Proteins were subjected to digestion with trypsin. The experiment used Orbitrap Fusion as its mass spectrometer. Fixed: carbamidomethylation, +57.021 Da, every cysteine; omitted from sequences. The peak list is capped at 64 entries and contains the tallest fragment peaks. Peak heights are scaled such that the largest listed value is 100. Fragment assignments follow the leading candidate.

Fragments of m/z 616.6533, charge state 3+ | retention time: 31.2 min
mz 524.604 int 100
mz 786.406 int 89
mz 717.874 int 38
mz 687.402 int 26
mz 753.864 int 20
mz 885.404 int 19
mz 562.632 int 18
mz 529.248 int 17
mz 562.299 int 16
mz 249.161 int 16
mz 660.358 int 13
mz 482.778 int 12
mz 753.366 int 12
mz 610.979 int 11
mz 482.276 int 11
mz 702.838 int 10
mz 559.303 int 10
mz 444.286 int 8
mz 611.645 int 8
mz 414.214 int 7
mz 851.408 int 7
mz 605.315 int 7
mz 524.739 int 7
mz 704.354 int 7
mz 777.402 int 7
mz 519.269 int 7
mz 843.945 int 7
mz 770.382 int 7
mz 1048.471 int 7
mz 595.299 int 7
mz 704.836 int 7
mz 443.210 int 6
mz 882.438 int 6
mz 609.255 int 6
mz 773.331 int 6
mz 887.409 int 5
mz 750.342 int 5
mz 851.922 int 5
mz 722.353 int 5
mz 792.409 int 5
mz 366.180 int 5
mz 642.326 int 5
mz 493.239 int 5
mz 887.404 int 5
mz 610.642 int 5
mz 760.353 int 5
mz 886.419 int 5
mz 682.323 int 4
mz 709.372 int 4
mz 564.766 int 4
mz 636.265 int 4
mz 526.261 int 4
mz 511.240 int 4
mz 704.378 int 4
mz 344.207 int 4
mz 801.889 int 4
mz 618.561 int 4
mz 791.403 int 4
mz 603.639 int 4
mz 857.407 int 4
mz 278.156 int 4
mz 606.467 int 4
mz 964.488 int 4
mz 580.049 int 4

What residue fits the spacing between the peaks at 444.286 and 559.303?
A gap of 115.017 fits aspartate (D), residue mass 115.027.

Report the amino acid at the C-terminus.
The residue is lysine (K).

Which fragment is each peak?
- y4, 444.286
- y5 +D, 559.303
- y6 +K, 687.402
- y6++, 344.207
- y8++ +YI, 482.276
- y11++ +LQD, 660.358
- y12++ +D, 717.874
- y13++ +H, 786.406
- y13+++, 524.604
- y14+++ +I, 562.299
- b3 +YIH, 414.214
- b4 +D, 529.248
- b5 +L, 642.326
- b6 +Q, 770.382
- b7 +D, 885.404
- b7++, 443.210
- b8 +Y, 1048.471
- b8++, 524.739
- b11++ +IKD, 702.838
- b12++ +T, 753.366
- b13++ +P, 801.889
- y10-NH3++, 595.299
- y12-NH3++, 709.372
- y13-H2O++, 777.402
- b4-H2O, 511.240
- a2, 249.161
- parent-H2O+++, 610.642
- parent-NH3+++, 610.979
- y8++ isotope, 482.778
- y14+++ isotope, 562.632
- b12++ isotope, 753.864

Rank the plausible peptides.
YIHDLQDYIKDTPVK 99%